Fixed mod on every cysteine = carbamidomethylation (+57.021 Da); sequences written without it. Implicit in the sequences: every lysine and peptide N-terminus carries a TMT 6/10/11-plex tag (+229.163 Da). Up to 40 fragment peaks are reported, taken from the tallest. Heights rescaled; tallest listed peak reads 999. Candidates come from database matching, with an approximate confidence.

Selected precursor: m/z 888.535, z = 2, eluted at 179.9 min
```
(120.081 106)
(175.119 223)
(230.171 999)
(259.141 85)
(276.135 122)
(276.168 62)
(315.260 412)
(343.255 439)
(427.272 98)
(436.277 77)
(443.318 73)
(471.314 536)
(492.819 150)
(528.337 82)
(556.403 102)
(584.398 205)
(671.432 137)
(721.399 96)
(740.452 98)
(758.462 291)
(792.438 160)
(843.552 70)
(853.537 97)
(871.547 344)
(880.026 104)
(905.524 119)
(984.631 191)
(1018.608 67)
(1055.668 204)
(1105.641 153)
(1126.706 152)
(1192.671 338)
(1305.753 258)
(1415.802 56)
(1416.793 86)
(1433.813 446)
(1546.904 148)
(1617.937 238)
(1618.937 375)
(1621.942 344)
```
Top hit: IQLSSLIAAFQVTR
Confidence: 0.99
PTMs: only the fixed ones
Calculated monoisotopic mass: 1775.0508 Da
Explained intensity: 82%
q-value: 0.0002
Species: Homo sapiens
Measured neutral mass: 1775.055 Da
Residues the ladder does not order: F10-V12
What each peak is:
ion	m/z
imm(F)	120.081
y1	175.119
intact tag	230.171
y2-NH3	259.141
FQ internal	276.135
y2	276.168
a1	315.260
b1	343.255
a2	443.318
b2	471.314
a3	556.403
b3	584.398
b4	671.432
y6	721.399
b5-H2O	740.452
b5	758.462
y7	792.438
a6	843.552
b6-H2O	853.537
b6	871.547
p-NH3++	880.026
y8	905.524
b7	984.631
y9	1018.608
b8	1055.668
y10	1105.641
b9	1126.706
y11	1192.671
y12	1305.753
y13-H2O	1415.802
y13-NH3	1416.793
y13	1433.813

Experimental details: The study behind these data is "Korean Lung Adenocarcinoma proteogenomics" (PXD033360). The sample under study is from Homo sapiens. Conditions of this sample: material: lung tissue; clinical group: never-smoker lung adenocarcinoma without EGFR or ALK alteration; extract: tryptic peptides, high-pH reversed-phase fraction, global proteome; fraction: 13. Digestion: trypsin. Setup: Q Exactive, HCD.